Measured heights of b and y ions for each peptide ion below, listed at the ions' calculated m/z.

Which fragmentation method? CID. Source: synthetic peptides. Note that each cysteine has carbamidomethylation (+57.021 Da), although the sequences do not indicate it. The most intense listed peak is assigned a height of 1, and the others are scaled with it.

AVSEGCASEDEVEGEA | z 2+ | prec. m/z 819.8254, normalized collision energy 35
258.145 0.042 = b3
276.119 0.067 = y3
387.187 0.107 = b4
405.162 0.177 = y4
444.209 0.030 = b5
504.230 0.101 = y5
604.240 0.198 = b6
633.273 0.069 = y6
675.277 0.471 = b7
748.300 0.249 = y7
762.309 0.246 = b8
877.342 0.150 = y8
891.351 0.378 = b9
964.374 0.352 = y9
1006.378 0.124 = b10
1035.411 0.178 = y10
1135.421 0.325 = b11
1195.442 0.026 = y11
1234.489 1.000 = b12
1252.463 0.102 = y12
1363.532 0.684 = b13
1381.506 0.050 = y13
1420.553 0.114 = b14
1468.538 0.007 = y14
1549.596 0.002 = b15

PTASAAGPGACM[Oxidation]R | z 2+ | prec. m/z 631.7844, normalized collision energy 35
199.108 0.023 = b2
270.145 0.038 = b3
322.154 0.026 = y2
354.152 0.009 = y6++
357.177 0.058 = b4
382.663 0.015 = y7++
418.181 0.020 = y8++
428.214 0.104 = b5
482.185 0.127 = y3
497.216 0.009 = y10++
499.251 0.304 = b6
532.734 0.054 = y11++
553.222 0.047 = y4
556.273 0.117 = b7
583.258 0.031 = y12++
610.244 0.029 = y5
653.325 0.008 = b8
707.296 0.614 = y6
710.347 0.015 = b9
764.318 1.000 = y7
781.384 0.042 = b10
835.355 0.576 = y8
906.392 0.153 = y9
941.415 0.015 = b11
993.424 0.164 = y10
1064.461 0.146 = y11
1088.450 0.016 = b12
1165.509 0.020 = y12

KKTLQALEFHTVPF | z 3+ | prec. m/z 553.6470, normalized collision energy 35
166.086 0.015 = y1
257.197 0.002 = b2
263.139 1.000 = y2
300.197 0.003 = b5++
300.661 0.003 = y5++
335.716 0.008 = b6++
358.245 0.001 = b3
362.207 0.007 = y3
392.258 0.051 = b7++
438.716 0.008 = y7++
456.779 0.033 = b8++
463.255 0.004 = y4
471.329 0.014 = b4
495.258 0.011 = y8++
530.313 0.011 = b9++
530.777 0.011 = y9++
594.806 0.002 = y10++
599.388 0.036 = b5
600.314 0.009 = y5
649.367 0.030 = b11++
651.348 0.003 = y11++
670.425 0.010 = b6
701.872 0.007 = y12++
747.382 0.134 = y6
747.427 0.134 = b13++
765.919 0.009 = y13++
783.509 0.006 = b7
876.425 0.037 = y7
912.551 0.004 = b8
989.509 0.007 = y8
1059.620 0.001 = b9
1060.546 0.006 = y9
1196.679 0.001 = b10
1297.726 0.001 = b11

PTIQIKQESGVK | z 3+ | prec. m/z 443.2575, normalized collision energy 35
147.113 0.039 = y1
152.105 0.001 = y3++
199.108 0.079 = b2
246.181 0.007 = y2
260.142 0.001 = y5++
303.203 0.018 = y3
312.192 0.017 = b3
324.172 0.020 = y6++
341.218 0.007 = b6++
388.219 0.035 = y7++
390.235 0.121 = y4
405.248 0.021 = b7++
440.250 0.001 = b4
469.769 0.034 = b8++
508.790 0.096 = y9++
513.285 0.010 = b9++
519.277 0.078 = y5
541.796 0.020 = b10++
553.334 0.118 = b5
565.332 0.766 = y10++
591.330 0.032 = b11++
615.856 1.000 = y11++
647.336 0.197 = y6
681.429 0.036 = b6
775.431 0.049 = y7
809.488 0.004 = b7
888.515 0.047 = y8
938.531 0.004 = b8
1016.573 0.015 = y9
1025.563 0.001 = b9
1082.584 0.006 = b10

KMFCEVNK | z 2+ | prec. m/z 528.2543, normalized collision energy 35
245.137 0.014 = y4++
260.143 0.045 = b2
261.156 0.115 = y2
325.152 0.017 = y5++
348.646 0.002 = b5++
360.224 0.115 = y3
398.180 0.023 = b6++
398.687 0.014 = y6++
407.211 0.063 = b3
455.202 0.009 = b7++
464.207 0.035 = y7++
489.267 0.061 = y4
567.242 0.025 = b4
649.297 0.161 = y5
696.284 0.101 = b5
795.353 0.240 = b6
796.366 0.775 = y6
909.396 0.196 = b7
927.406 1.000 = y7

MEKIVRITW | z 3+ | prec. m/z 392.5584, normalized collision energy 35
195.096 0.001 = b3++
205.097 0.335 = y1
251.638 0.007 = b4++
261.090 0.125 = b2
288.169 0.013 = y4++
301.173 0.025 = b5++
306.145 0.094 = y2
337.703 0.014 = y5++
379.223 0.161 = b6++
394.245 0.001 = y6++
419.229 0.017 = y3
435.765 0.136 = b7++
458.292 0.238 = y7++
486.289 0.876 = b8++
502.269 0.030 = b4
522.814 1.000 = y8++
575.330 0.086 = y4
601.338 0.008 = b5
674.398 0.035 = y5
757.439 0.004 = b6
787.482 0.035 = y6
870.523 0.004 = b7
915.577 0.001 = y7

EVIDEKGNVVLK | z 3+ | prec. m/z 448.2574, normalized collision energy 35
147.113 0.011 = y1
180.136 0.001 = y3++
229.118 0.006 = b2
229.670 0.005 = y4++
260.197 0.011 = y2
315.203 0.004 = y6++
342.202 0.002 = b3
359.265 0.024 = y3
379.250 0.277 = y7++
386.198 0.003 = b7++
443.219 0.001 = b8++
443.771 0.001 = y8++
457.229 0.005 = b4
458.334 0.008 = y4
492.753 0.018 = b9++
501.285 1.000 = y9++
542.288 0.020 = b10++
557.827 0.079 = y10++
572.377 0.010 = y5
586.272 0.022 = b5
598.830 0.048 = b11++
607.361 0.044 = y11++
629.398 0.008 = y6
714.367 0.001 = b6
757.493 0.001 = y7
771.388 0.001 = b7
984.500 0.001 = b9
1083.568 0.001 = b10

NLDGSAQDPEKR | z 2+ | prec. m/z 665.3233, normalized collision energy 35
228.134 0.045 = b2
303.214 0.279 = y2
343.161 0.039 = b3
386.701 0.003 = y6++
400.183 0.042 = b4
422.220 0.013 = y7++
432.257 0.007 = y3
465.736 0.013 = y8++
487.215 0.031 = b5
494.246 0.592 = y9++
529.309 1.000 = y4
551.760 0.246 = y10++
558.252 0.033 = b6
608.302 0.121 = y11++
644.336 0.164 = y5
686.310 0.096 = b7
772.395 0.123 = y6
801.337 0.413 = b8
843.432 0.152 = y7
930.464 0.079 = y8
987.485 0.180 = y9
1027.433 0.177 = b10
1102.512 0.192 = y10
1155.528 0.027 = b11

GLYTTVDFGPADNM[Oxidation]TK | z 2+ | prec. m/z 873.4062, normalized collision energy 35
248.160 0.002 = y2
334.176 0.008 = b3
395.196 0.026 = y3
435.224 0.037 = b4
509.239 0.099 = y4
536.271 0.053 = b5
624.266 0.102 = y5
635.340 0.135 = b6
656.298 0.012 = y12++
695.303 0.042 = y6
706.822 0.097 = y13++
750.367 0.155 = b7
788.353 0.143 = y14++
792.356 0.665 = y7
849.377 1.000 = y8
897.435 0.230 = b8
954.457 0.227 = b9
996.445 0.423 = y9
1051.510 0.003 = b10
1111.472 0.853 = y10
1122.547 0.051 = b11
1210.541 0.292 = y11
1237.573 0.110 = b12
1311.589 0.130 = y12
1351.616 0.020 = b13
1412.636 0.063 = y13
1498.652 0.029 = b14
1575.700 0.001 = y14
1599.700 0.025 = b15

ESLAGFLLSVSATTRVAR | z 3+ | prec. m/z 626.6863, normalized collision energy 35
217.082 0.002 = b2
246.156 0.001 = y2
251.166 0.001 = y4++
301.690 0.003 = y5++
330.166 0.006 = b3
345.224 0.005 = y3
352.214 0.007 = y6++
387.733 0.026 = y7++
401.203 0.013 = b4
431.249 0.033 = y8++
458.225 0.007 = b5
480.783 0.036 = y9++
501.326 0.004 = y4
524.299 0.158 = y10++
580.841 0.155 = y11++
602.373 0.009 = y5
605.293 0.028 = b6
637.383 0.341 = y12++
703.421 0.006 = y6
710.917 0.252 = y13++
718.377 0.006 = b7
739.428 1.000 = y14++
767.417 0.009 = b15++
774.946 0.291 = y15++
816.951 0.007 = b16++
831.461 0.082 = b8
831.489 0.082 = y16++
852.470 0.006 = b17++
861.490 0.001 = y8
875.005 0.010 = y17++
918.493 0.002 = b9
960.559 0.001 = y9
1017.562 0.001 = b10
1047.591 0.001 = y10
1104.594 0.001 = b11
1548.886 0.001 = y15

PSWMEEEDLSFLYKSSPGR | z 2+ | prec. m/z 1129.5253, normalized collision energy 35
329.193 0.097 = y3
371.171 0.080 = b3
416.225 0.213 = y4
502.212 0.070 = b4
503.257 0.505 = y5
527.788 0.012 = y9++
571.304 0.031 = y10++
631.254 0.749 = b5
631.352 0.749 = y6
685.359 0.041 = y12++
749.880 0.022 = y13++
760.297 0.141 = b6
794.416 0.936 = y7
814.402 0.056 = y14++
878.923 0.052 = y15++
889.340 0.242 = b7
907.500 0.578 = y8
944.443 0.207 = y16++
965.432 0.049 = b16++
1004.367 0.671 = b8
1037.483 0.662 = y17++
1042.469 0.022 = b18++
1054.568 0.654 = y9
1080.999 0.136 = y18++
1117.451 0.188 = b9
1141.600 0.819 = y10
1204.483 0.103 = b10
1254.684 1.000 = y11
1351.551 0.107 = b11
1369.711 0.403 = y12
1464.635 0.146 = b12
1498.754 0.386 = y13
1627.698 0.373 = b13
1627.796 0.373 = y14
1755.793 0.094 = b14
1756.839 0.266 = y15
1842.825 0.078 = b15
1887.879 0.074 = y16
1929.858 0.072 = b16